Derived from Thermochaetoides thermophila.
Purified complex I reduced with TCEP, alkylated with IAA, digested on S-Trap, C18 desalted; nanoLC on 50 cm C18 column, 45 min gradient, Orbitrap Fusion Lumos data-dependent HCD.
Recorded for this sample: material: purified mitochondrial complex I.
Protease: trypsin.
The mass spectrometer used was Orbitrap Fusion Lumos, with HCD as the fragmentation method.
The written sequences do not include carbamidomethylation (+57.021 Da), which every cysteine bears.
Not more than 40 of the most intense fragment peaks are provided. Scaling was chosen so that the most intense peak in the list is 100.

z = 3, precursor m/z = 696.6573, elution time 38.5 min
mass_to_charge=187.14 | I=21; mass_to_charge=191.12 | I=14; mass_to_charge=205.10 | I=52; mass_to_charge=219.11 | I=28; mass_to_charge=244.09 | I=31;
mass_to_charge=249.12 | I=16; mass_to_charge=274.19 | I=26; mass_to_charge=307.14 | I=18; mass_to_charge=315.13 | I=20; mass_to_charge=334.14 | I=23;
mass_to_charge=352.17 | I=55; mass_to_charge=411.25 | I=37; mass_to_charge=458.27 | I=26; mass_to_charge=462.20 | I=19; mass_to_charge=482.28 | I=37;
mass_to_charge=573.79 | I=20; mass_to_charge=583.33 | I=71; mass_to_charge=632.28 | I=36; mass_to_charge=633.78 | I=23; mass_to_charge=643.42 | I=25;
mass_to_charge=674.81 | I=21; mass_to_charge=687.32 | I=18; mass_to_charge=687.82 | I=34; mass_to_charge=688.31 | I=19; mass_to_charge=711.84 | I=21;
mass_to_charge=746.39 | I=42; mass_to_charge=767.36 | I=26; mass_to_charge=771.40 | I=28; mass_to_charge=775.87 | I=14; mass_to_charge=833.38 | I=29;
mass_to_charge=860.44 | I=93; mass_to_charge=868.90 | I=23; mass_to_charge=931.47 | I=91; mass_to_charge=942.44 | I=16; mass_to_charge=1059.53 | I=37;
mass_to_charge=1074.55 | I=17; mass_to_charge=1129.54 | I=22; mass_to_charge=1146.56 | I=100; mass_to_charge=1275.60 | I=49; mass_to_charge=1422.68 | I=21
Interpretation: GFFADQFESQANYTAHVR
Estimated confidence: firm, 99%
Next best: none found
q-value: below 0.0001
From protein: Cysteine synthase 2 (CTHT_0060870, G0SF56)
Stretches of unproven order: G1-F2, V17-R18
Ion assignments:
274.19 y2
411.25 y3
482.28 y4
583.33 y5
746.39 y6
860.44 y7
931.47 y8
1059.53 y9
1146.56 y10
573.79 y10++
1275.60 y11
1422.68 y12
711.84 y12++
775.87 y13++
833.38 y14++
868.90 y15++
942.44 y16++
205.10 b2
352.17 b3
1129.54 y10-NH3
767.36 y13-NH3++
191.12 int FA-CO
219.11 int FA
244.09 int DQ
315.13 int ADQ
334.14 int FAD
462.20 int FADQ